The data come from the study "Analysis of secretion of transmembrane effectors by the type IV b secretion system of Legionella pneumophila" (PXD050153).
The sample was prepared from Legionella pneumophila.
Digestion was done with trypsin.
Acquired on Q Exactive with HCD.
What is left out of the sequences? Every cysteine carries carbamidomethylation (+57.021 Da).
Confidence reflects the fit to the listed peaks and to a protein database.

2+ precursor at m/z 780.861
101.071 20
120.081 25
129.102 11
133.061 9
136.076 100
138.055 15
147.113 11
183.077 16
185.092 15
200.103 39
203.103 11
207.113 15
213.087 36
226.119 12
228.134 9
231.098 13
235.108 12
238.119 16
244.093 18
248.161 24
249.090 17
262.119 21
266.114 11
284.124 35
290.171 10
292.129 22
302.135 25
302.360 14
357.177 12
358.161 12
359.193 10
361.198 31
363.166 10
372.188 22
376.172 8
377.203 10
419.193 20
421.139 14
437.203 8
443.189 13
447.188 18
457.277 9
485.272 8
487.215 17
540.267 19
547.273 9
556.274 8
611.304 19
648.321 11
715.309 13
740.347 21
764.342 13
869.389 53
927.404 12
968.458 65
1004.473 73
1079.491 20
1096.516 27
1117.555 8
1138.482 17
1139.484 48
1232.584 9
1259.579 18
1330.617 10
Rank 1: ETAYQVQ[+0.9840]EAYETK (confidence 0.99)
PTMs: deamidation on Q7; Calculated monoisotopic mass: 1559.6991 Da; Explained intensity: 52%; Backbone bonds with an ion: 11 of 12; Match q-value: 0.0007; Observed mass: 1559.707 Da
Assignments:
mz,ion
101.071,Imm-Q
129.102,y1-H2O
136.076,Imm-Y
147.113,y1
203.103,a2
207.113,internal AY-CO
213.087,b2-H2O
228.134,internal QV
231.098,b2
235.108,internal AY
248.161,y2
284.124,b3-H2O
292.129,internal YQ
302.135,b3
357.177,internal QVQ[+0.9840]
358.161,internal VQ[+0.9840]E
359.193,y3-H2O
363.166,internal AYQ
377.203,y3
447.188,b4-H2O
540.267,y4
611.304,y5
740.347,y6
869.389,y7
968.458,y8
1079.491,y9-NH3
1096.516,y9
1259.579,y10
1330.617,y11